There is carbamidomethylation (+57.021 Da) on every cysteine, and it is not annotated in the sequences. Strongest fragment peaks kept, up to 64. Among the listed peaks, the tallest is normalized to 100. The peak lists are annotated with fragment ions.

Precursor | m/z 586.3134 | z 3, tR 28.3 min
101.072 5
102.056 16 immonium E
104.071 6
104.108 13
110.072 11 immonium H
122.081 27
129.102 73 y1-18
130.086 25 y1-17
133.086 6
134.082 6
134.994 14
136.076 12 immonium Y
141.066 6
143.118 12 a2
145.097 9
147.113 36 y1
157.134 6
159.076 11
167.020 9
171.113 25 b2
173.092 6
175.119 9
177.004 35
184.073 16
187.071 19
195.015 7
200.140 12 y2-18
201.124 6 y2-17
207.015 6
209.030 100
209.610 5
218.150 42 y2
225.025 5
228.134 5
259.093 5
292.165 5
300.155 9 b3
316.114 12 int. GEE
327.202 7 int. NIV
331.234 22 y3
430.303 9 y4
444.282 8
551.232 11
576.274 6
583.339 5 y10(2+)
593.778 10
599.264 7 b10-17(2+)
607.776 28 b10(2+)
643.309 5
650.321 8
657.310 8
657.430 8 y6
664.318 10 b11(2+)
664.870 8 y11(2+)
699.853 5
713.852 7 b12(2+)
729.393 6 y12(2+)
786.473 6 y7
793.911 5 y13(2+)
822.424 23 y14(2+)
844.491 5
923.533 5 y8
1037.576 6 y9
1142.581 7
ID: LGEEYKNHENIVIAK (prob. 99%)
PTMs: none; Theoretical neutral mass: 1755.9155 Da; Precursor error: +1.6 ppm; Matched intensity: 52%; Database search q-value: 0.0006

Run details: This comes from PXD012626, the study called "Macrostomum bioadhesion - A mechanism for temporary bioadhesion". Sampled organism(s): Macrostomum lignano. Experimental condition: strain: DV1. The peptides come from proteins digested with trypsin. Instrument used: Q Exactive. Fragmentation used: HCD.